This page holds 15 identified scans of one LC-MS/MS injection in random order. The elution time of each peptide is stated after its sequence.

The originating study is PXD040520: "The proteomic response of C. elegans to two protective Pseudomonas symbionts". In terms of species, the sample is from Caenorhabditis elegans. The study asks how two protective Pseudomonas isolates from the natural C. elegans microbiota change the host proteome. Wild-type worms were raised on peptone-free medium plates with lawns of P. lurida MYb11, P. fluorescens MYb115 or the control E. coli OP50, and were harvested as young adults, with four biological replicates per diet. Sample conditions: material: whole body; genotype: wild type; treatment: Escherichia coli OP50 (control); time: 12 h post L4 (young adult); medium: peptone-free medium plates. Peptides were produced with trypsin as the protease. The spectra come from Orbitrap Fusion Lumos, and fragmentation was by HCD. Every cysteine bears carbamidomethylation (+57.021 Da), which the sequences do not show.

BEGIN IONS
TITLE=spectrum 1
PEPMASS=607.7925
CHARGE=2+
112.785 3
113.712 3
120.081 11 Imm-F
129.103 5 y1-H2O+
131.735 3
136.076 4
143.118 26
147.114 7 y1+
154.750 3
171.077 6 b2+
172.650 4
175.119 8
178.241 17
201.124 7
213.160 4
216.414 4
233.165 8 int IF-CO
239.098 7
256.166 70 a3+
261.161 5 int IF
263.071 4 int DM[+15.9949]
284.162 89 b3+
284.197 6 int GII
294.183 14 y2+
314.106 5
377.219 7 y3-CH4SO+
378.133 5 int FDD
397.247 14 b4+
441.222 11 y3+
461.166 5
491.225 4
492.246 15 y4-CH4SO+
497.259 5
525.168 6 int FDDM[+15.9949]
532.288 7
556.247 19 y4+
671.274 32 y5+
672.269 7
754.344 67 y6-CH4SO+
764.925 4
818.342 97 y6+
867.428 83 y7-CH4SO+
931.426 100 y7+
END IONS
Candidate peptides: {"[+42.0106]-AGIIFDDM[+15.9949]FK": "99%"}
RT: 151.9 min

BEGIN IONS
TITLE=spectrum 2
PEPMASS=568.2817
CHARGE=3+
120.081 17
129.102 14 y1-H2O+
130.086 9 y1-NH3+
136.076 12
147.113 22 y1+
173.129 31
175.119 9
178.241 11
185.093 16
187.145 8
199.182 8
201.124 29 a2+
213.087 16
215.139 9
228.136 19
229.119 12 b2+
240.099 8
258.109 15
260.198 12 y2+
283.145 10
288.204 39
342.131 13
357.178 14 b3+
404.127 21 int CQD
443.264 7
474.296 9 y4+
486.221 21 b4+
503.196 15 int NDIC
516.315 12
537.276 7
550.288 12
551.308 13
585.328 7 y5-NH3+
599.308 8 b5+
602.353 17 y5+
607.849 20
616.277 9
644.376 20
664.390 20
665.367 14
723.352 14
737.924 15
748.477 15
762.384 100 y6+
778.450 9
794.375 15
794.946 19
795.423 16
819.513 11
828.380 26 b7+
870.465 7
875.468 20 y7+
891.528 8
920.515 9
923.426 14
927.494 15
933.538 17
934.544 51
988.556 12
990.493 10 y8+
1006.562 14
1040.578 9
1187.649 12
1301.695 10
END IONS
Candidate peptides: {"VEQELNDICQDVLK": "99%"}
RT: 110.2 min

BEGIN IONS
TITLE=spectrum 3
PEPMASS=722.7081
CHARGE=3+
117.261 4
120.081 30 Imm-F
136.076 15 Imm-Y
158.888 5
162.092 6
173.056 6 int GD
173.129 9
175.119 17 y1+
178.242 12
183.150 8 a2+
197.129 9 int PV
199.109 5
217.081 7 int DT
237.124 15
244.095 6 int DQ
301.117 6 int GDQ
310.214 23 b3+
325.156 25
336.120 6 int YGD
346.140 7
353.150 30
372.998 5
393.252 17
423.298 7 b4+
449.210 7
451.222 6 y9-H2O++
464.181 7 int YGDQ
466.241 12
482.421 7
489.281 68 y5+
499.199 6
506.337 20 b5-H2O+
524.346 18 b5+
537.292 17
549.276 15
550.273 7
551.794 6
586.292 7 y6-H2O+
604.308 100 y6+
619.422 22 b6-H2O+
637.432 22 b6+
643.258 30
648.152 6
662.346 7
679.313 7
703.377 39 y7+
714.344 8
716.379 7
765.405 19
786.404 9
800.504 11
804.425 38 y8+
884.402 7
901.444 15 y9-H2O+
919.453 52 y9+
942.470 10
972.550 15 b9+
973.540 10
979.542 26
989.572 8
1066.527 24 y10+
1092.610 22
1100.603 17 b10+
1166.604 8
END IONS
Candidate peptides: {"LPVLTIYGDQFDTVDGTGVR": "99%"}
RT: 141.9 min

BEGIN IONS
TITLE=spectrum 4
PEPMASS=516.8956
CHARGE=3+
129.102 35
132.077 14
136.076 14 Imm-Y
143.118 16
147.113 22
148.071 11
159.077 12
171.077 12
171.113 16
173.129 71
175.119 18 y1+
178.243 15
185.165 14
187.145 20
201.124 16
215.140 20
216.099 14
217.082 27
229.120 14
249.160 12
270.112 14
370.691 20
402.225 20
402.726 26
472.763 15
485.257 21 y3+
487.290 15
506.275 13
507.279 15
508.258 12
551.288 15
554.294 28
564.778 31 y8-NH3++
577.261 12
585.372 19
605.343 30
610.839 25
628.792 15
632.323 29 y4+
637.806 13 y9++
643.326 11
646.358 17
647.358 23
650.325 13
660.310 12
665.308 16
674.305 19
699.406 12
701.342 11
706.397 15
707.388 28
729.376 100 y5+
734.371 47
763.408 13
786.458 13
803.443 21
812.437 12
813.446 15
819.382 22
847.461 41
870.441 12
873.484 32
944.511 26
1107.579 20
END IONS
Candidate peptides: {"NCEQCKPFFYR": "98%"}
RT: 63.8 min

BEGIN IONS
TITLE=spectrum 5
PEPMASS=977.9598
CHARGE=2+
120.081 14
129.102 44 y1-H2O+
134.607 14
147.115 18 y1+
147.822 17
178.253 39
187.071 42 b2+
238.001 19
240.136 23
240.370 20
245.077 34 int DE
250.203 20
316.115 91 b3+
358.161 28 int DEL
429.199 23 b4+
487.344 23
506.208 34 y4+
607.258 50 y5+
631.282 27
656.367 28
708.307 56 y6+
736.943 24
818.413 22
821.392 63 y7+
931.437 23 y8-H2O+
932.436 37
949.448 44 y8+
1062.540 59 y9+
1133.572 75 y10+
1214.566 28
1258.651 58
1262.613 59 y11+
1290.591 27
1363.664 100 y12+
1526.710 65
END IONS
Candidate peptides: {"ADELYTEALQLTTDEDK": "99%"}
RT: 132.2 min

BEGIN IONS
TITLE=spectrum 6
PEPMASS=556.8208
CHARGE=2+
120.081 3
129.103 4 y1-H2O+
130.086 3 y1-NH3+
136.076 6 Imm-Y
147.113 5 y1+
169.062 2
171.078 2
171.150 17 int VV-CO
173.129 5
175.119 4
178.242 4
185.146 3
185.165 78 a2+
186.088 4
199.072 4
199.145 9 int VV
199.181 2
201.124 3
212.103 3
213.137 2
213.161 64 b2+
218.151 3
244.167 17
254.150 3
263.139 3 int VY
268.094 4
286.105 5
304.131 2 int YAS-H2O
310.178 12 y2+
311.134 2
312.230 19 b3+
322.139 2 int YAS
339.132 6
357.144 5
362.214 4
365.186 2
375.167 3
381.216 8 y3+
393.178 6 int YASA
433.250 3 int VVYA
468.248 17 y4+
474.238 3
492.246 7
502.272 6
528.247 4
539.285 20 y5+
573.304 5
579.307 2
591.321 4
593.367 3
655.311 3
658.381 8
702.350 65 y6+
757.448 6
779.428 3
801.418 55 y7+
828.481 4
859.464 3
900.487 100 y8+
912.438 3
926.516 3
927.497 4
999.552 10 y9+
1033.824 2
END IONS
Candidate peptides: {"LVVVYASAYK": "99%"}
RT: 83.6 min

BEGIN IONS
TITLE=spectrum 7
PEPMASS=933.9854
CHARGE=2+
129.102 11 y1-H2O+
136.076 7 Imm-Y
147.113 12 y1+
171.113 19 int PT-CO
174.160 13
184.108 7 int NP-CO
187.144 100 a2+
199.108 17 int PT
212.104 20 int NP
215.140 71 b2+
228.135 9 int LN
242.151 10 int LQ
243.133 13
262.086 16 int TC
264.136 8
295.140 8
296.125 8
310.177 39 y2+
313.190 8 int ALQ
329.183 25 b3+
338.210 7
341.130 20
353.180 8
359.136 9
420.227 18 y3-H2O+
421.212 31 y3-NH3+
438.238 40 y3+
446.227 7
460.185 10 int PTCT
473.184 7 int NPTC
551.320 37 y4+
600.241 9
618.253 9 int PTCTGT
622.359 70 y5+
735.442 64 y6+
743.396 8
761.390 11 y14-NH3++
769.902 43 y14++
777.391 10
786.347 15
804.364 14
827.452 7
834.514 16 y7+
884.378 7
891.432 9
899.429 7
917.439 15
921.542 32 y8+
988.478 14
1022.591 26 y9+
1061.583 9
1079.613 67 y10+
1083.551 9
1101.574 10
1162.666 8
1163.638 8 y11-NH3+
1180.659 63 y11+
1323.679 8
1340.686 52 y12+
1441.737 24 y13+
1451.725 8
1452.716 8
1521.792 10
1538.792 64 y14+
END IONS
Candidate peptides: {"TLNPTCTGTSVIALQYK": "99%"}
RT: 106.9 min

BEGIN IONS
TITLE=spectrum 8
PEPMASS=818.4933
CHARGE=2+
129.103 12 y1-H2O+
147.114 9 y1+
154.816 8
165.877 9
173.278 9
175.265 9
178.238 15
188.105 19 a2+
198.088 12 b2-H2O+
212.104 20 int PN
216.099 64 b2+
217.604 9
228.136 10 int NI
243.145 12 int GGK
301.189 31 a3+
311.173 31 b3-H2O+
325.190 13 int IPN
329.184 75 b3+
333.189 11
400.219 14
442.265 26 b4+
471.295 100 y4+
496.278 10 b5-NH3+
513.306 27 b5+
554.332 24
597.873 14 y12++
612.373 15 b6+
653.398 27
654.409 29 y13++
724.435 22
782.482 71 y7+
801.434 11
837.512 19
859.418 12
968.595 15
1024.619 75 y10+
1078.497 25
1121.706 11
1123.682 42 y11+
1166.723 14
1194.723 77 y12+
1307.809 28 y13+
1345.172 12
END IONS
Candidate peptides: {"NTLIAVGGKPTIPNIK": "99%"}
RT: 94.8 min

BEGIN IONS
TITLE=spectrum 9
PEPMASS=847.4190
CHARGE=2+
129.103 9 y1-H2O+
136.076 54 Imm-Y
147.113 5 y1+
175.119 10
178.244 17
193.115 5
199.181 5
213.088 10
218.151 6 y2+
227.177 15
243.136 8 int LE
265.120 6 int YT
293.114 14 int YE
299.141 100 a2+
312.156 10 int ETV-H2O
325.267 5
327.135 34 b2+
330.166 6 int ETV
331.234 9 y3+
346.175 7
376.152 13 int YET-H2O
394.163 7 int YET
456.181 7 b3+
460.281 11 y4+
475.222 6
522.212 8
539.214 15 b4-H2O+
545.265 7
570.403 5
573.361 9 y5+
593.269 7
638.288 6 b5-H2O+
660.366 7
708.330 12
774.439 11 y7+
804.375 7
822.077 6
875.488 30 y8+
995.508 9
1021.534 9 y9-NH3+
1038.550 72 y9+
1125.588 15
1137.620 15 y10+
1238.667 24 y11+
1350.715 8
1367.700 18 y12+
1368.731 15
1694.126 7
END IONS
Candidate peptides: {"YYETVYTNSLEIAK": "99%"}
RT: 106.0 min

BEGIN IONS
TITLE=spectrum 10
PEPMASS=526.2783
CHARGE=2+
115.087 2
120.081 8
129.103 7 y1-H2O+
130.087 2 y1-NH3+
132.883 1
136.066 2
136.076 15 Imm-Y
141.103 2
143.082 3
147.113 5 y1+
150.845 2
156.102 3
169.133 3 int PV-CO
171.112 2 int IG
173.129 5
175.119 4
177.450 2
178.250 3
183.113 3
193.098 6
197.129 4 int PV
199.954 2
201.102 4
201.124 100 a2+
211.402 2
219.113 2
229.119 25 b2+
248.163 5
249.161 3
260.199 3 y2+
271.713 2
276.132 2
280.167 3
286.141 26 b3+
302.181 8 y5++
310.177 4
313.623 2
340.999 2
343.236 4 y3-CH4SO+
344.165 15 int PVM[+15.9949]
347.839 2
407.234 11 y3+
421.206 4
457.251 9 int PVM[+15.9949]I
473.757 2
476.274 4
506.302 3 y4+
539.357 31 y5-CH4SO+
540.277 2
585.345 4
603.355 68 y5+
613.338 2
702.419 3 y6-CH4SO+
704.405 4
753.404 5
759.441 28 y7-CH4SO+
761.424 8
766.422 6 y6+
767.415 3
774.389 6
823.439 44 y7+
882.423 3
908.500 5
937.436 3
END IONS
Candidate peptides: {"DIGYPVM[+15.9949]IK": "99%"}
RT: 95.0 min

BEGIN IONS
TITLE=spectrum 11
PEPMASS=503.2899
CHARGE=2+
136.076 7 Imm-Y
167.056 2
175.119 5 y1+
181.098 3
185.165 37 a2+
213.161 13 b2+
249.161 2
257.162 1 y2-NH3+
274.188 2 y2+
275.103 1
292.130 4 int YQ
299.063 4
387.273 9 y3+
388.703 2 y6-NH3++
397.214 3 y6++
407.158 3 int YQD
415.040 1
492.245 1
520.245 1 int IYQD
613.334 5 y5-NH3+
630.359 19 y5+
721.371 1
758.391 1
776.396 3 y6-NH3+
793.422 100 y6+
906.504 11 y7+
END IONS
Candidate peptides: {"VIYQDIVR": "99%"}
RT: 79.0 min

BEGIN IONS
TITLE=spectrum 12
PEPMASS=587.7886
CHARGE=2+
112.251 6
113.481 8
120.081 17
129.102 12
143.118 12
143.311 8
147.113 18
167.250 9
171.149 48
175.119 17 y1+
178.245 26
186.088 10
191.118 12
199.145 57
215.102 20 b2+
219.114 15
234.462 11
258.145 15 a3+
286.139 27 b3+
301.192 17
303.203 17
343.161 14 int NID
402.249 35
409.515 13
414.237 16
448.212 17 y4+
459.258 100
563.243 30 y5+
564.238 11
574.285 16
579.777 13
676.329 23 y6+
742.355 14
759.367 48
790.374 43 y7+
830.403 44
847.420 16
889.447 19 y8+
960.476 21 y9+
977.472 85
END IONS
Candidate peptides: {"VDAVNIDGSER": "99%"}
RT: 55.3 min

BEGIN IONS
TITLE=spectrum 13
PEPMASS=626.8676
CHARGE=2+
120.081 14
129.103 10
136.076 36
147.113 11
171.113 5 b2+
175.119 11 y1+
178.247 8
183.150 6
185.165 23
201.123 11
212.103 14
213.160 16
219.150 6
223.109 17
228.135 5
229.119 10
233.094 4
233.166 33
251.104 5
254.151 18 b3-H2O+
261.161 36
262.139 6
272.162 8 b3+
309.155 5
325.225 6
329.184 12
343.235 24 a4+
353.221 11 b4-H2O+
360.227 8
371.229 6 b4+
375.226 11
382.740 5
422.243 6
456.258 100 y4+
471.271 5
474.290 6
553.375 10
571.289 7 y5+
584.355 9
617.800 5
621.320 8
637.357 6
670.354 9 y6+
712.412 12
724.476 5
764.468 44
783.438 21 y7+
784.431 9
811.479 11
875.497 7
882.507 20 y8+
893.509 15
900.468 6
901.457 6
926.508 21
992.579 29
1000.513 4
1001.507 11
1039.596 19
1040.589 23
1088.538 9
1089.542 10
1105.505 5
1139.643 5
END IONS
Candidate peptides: {"GLTVVLVDPPSR": "99%"}
Likely interfering peptide: YSTDFYVLDK [z=2] - y1+ = 147.113 | b2+ = 251.104 | y2+ = 262.139 | y3+ = 375.226 | y4+ = 474.290 | y5+ = 637.357 | y6+ = 784.431
RT: 106.1 min

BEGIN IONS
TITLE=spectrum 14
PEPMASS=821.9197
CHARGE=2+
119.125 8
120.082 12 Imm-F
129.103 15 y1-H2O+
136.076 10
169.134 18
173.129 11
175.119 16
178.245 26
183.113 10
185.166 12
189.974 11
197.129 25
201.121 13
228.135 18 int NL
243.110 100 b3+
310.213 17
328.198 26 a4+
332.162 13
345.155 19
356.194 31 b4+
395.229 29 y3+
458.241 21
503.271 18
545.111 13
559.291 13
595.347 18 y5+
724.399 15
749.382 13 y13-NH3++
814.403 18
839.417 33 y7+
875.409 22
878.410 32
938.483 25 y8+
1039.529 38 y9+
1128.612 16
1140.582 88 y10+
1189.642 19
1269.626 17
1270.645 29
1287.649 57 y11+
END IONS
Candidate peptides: {"GANLFTTVDESIFTK": "99%"}
RT: 138.4 min

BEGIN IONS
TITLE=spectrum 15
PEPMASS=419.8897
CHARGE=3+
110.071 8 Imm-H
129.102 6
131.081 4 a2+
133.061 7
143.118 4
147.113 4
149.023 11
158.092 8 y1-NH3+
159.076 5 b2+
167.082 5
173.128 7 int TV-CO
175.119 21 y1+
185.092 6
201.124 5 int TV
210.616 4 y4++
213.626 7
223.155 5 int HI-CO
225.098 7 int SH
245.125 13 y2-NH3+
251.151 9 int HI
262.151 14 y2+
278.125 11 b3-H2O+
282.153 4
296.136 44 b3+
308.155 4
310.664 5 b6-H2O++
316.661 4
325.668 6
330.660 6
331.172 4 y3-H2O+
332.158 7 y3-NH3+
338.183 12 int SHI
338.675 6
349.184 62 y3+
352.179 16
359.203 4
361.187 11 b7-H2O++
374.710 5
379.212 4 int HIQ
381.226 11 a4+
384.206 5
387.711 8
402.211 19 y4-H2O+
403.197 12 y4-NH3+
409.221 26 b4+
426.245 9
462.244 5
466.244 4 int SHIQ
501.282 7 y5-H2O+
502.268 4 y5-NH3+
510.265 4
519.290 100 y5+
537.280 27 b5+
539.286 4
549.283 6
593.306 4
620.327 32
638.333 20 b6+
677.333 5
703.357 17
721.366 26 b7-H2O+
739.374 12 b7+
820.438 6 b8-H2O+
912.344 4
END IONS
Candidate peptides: {"ASHIQTTVASSR": "99%"}
RT: 25.3 min